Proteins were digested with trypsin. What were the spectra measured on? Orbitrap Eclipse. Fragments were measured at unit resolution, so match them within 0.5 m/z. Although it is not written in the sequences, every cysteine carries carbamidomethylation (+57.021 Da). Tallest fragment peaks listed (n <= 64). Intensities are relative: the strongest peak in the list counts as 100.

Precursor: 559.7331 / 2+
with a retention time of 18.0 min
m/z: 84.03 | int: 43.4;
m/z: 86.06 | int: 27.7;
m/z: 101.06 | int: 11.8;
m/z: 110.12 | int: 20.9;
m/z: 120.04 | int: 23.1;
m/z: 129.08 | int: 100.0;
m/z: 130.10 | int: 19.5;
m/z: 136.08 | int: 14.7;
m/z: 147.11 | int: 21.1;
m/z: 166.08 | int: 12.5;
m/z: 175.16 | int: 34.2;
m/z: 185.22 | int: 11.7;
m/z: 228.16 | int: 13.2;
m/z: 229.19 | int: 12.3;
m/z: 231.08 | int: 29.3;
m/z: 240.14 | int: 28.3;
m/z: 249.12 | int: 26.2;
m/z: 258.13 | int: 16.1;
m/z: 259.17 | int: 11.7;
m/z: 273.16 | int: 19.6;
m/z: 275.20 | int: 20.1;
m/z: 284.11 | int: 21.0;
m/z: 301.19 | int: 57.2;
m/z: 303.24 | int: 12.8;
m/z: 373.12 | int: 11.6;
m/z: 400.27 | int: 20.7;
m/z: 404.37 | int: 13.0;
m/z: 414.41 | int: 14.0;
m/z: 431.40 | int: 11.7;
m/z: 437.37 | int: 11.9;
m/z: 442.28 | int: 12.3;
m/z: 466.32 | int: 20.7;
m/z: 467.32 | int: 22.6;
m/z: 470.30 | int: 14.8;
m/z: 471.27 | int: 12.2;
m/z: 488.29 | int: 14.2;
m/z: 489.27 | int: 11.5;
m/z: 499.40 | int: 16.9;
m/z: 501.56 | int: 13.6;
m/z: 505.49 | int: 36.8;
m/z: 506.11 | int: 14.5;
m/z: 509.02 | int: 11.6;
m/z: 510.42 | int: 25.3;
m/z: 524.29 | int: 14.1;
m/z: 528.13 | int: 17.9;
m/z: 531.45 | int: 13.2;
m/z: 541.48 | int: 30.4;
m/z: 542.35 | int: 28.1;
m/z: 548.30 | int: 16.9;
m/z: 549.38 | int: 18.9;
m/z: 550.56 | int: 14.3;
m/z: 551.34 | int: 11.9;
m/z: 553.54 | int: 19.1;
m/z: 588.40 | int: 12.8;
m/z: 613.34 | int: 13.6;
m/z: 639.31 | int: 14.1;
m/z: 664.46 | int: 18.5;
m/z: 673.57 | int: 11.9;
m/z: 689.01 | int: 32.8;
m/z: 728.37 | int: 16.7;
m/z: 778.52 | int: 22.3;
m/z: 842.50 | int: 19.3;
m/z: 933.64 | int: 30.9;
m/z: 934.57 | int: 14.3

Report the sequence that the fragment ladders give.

Given a precursor m/z of 559.7331 and a charge of 2+, the neutral mass equals 1117.452 Da.

From a start of water plus a proton (19.018), the y ions read from the C-terminal end:
y1 175.16: +156.14 = R
y2 303.24: +128.08 = K/Q
y3 466.32: +163.08 = Y
y4 613.34: +147.02 = possibly F, or M(+15.99)
y5 728.37: +115.03 = D
y6 842.50: +114.13 = N
Interval from the last y ion to the full peptide (MH+): 275.96 = possibly E + F, or E + M(+15.99), or L/I + Y (order not shown)

Partial sequence: <275.96>ND<147.02>Y(K/Q)R.

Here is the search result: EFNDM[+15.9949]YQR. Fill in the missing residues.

Gap 275.96 -> EF (276.111)
Gap 147.02 -> M[+15.9949] (147.035)
Its calculated mass is 1117.450 Da, and the precursor gives 1117.452.

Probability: 0.99
Interpreted peaks: 175.16 [y1]; 303.24 [y2]; 466.32 [y3]; 613.34 [y4]; 728.37 [y5]; 842.50 [y6]; 506.11 [b4]; 373.12 [b3-H2O]; 249.12 [a2]; 120.04 [F immonium]; 136.08 [Y immonium]